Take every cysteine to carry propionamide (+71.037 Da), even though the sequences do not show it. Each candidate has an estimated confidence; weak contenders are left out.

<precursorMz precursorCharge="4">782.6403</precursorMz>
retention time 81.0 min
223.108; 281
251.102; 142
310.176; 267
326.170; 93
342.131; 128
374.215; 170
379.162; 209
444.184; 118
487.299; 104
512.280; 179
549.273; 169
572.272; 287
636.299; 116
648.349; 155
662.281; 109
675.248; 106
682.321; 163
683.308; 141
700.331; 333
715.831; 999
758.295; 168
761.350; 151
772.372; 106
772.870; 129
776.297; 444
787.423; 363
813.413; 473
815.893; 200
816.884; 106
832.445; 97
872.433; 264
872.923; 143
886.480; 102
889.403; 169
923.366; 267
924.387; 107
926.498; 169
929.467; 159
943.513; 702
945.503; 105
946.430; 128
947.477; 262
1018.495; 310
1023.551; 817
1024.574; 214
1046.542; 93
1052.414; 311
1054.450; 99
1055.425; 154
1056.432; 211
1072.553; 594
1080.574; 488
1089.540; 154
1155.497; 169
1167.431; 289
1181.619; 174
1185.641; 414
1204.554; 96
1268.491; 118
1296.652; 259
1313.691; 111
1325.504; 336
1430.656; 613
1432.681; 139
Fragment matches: y4 549.273, y8 1018.495, y9 1089.540, y10 1204.554, y12 1430.656, y12++ 715.831, y13++ 772.372, y14++ 815.893, y15++ 872.433, b5 662.281, b6 761.350, b7 889.403, b8 946.430, b11++ 636.299, int PVE 326.170, int PED 342.131, y13++ 13C 772.870
Match: M(+15.99)KEEQVQGPVELLSIPEDAPEKDWTSR (very high)
Calculated monoisotopic mass: 3126.5179 Da; Intensity explained: 26%; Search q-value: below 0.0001; Precursor neutral mass: 3126.532 Da

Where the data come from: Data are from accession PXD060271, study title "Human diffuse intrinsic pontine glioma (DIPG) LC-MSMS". The sample derives from Homo sapiens. The sample was digested using trypsin. Spectra were acquired by HCD fragmentation; the instrument was Q Exactive HF.